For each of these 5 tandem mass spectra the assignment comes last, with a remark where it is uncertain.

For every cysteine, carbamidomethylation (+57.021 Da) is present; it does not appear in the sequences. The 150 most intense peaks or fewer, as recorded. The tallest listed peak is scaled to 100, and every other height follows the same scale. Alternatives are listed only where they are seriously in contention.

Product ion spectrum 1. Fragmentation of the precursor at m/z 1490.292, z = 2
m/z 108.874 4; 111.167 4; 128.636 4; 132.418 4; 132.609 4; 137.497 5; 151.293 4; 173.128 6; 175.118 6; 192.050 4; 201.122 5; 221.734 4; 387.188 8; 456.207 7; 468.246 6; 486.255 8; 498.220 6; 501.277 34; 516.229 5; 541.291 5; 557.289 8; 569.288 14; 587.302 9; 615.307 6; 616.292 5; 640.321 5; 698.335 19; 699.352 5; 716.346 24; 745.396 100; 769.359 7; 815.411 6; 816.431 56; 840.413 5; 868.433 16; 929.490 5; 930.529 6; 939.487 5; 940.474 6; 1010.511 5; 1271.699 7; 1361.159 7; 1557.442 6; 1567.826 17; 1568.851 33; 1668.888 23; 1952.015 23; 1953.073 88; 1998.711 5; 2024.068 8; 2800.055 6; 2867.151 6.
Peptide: TVESGLEVAAAPSVTPQAGTALLAPFPTQR
Certainty: highly likely
Bonds covered: 11 of 29; Residues whose order the peaks leave open: T1-V2, E3-L6, A9-V14, P16-A18, G19-L23, P25-F26, P27-Q29
Identified fragments:
745.396 y6
816.431 y7
501.277 y4
716.346 b7
1668.888 y16
698.335 b7-H2O
1567.826 y15
868.433 b9-H2O
569.288 b6-H2O
587.302 b6
387.188 ESGL internal
1271.699 y12
456.207 b5-H2O
175.118 y1
173.128 a2
815.411 b8
939.487 b10-H2O
1010.511 b11-H2O
201.122 b2

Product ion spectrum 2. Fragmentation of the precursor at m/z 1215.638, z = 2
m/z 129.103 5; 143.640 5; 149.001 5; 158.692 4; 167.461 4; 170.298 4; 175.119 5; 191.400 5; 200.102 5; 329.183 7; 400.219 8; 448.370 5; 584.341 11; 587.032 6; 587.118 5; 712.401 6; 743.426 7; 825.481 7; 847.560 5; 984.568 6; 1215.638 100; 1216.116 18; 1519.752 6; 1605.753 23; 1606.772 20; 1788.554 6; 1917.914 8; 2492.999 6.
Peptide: KAEALAQISAAFEDLEQALQQR
Certainty: highly likely
Bonds covered: 6 of 21; Residues whose order the peaks leave open: K1-E3, L5-A6, S9-Q21
Identified fragments:
1215.638 parent(2+)
584.341 b6
400.219 b4
825.481 b8
329.183 b3
712.401 b7
175.119 y1

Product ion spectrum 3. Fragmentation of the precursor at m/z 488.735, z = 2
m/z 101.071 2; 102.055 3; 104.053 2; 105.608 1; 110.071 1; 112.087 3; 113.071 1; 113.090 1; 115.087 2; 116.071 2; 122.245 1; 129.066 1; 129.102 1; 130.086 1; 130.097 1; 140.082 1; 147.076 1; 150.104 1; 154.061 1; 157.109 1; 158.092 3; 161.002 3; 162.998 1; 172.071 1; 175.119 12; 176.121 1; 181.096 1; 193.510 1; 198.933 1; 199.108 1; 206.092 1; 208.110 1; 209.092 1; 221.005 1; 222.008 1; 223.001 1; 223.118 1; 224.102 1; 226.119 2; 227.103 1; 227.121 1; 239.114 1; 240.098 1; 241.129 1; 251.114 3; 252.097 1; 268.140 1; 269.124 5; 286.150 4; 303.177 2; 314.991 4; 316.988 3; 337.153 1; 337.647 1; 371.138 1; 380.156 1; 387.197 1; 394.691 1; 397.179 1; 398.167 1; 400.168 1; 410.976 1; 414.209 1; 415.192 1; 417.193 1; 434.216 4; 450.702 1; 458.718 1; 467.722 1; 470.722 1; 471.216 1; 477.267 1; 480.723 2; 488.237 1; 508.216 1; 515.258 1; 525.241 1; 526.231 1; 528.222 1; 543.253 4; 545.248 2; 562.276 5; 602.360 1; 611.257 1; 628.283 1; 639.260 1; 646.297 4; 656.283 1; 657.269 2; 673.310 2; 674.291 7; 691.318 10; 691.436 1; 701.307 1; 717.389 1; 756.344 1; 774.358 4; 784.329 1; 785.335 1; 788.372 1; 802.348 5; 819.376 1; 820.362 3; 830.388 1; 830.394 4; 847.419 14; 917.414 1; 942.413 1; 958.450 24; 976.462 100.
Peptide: EREQMQR
Certainty: almost certain
Bonds covered: 6 of 6; Residues whose order the peaks leave open: none
Identified fragments:
976.462 parent
847.419 y6
175.119 y1
691.318 y5
674.291 b5
269.124 b2-NH3
802.348 b6
562.276 y4
543.253 b4
646.297 a5
774.358 a6
830.394 y6-NH3
286.150 b2
434.216 y3
158.092 y1-NH3
102.055 a1
112.087 Imm-R-NH3
303.177 y2
545.248 y4-NH3
104.053 Imm-M
101.071 Imm-Q
673.310 y5-H2O
657.269 b5-NH3
415.192 b3
656.283 b5-H2O
268.140 b2-H2O
397.179 b3-H2O
387.197 a3
525.241 b4-H2O
417.193 y3-NH3
515.258 a4
176.121 y1 M+1
414.209 REQ internal
337.647 b5(2+)
398.167 b3-NH3
157.109 y1-H2O
337.153 y5-H2O(2+)
113.090 Imm-R-NH3 M+1

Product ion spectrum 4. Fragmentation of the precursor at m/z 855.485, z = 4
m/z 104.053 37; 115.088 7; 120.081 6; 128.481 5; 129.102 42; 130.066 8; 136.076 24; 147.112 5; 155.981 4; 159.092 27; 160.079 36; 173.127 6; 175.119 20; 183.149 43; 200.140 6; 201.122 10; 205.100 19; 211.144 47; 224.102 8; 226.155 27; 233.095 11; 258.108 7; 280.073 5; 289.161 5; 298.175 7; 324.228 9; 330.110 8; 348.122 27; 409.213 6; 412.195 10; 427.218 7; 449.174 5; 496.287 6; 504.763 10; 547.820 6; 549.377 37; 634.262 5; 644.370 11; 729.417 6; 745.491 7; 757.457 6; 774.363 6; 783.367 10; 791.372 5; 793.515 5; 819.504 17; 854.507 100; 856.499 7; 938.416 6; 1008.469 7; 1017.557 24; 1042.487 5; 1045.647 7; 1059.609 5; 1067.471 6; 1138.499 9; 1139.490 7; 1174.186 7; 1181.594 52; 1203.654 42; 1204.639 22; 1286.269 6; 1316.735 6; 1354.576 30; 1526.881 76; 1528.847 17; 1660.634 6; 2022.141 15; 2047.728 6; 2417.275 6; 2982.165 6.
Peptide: MTDLTSSIPKPLLPVGNKPLIWYPLNLLER
Certainty: highly likely
Bonds covered: 9 of 29; Residues whose order the peaks leave open: M1-T2, L4-L13, P14-K18, P19-L20, W22-P24, N26-E29
Identified fragments:
1526.881 y12
1203.654 y9
549.377 PKPLL internal
104.053 Imm-M
348.122 b3
159.092 Imm-W
136.076 Imm-Y
175.119 y1
205.100 a2
2022.141 y17
644.370 y5
233.095 b2
324.228 PLL internal
330.110 b3-H2O
298.175 SIP internal
496.287 PVGNK internal
1316.735 y10
757.457 y6
1059.609 y18-NH3(2+)

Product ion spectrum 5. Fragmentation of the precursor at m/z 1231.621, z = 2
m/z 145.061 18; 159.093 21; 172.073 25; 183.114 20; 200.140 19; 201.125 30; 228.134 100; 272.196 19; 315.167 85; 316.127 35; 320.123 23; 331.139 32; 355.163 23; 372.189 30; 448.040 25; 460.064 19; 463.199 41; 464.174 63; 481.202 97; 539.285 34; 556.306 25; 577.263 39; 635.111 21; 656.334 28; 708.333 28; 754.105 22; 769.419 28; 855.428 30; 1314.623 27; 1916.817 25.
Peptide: LANSGINVMQVADLQSINISGNGF
Certainty: about even
Identified fragments:
481.202 y5
315.167 SIN internal
464.174 y5-NH3
463.199 y5-H2O
577.263 y6-NH3
316.127 SGNG internal
539.285 b6-NH3
372.189 NSGI internal
769.419 b8
708.333 y7
556.306 b6
320.123 y3-NH3

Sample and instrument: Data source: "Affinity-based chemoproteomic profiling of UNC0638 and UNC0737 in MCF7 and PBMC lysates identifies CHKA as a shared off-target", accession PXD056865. The sample under study is from Homo sapiens. Digested with trypsin. For these measurements the instrument was Q Exactive. Note that fragments of known charge are reported as if singly charged.